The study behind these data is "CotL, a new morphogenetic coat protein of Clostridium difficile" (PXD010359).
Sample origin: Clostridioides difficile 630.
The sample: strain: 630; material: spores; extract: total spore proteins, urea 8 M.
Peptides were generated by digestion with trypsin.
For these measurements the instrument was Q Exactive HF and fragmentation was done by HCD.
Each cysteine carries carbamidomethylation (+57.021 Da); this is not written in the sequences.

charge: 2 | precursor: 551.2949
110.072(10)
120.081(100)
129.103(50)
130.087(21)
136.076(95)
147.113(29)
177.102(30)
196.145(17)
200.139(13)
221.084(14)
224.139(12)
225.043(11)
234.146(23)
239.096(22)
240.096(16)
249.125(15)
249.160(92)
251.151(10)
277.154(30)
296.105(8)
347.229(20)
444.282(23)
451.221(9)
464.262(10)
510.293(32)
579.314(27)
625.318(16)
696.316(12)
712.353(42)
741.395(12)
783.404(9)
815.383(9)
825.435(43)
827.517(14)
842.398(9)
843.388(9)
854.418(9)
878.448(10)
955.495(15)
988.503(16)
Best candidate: IYISN(+0.98)YLSK, 99%
Modified residues: deamidation on N5
Chemical formula: C52H80N10O16
Calculated monoisotopic mass: 1100.5754 Da
Mass error: -0.1 ppm
Backbone bonds with an ion: 8 of 8
Source protein: Dehydrogenase (CD630_32510, Q17ZZ6)
Protein positions: 3-11
Species: Clostridioides difficile
Neutral mass: 1100.575 Da
Residues the ladder does not order: none
Assigned peaks: 129.103 y1-H2O; 130.087 y1-NH3; 136.076 imm(Y); 147.113 y1; 234.146 y2; 249.160 a2; 277.154 b2; 347.229 y3; 510.293 y4; 625.318 y5; 712.353 y6; 825.435 y7; 988.503 y8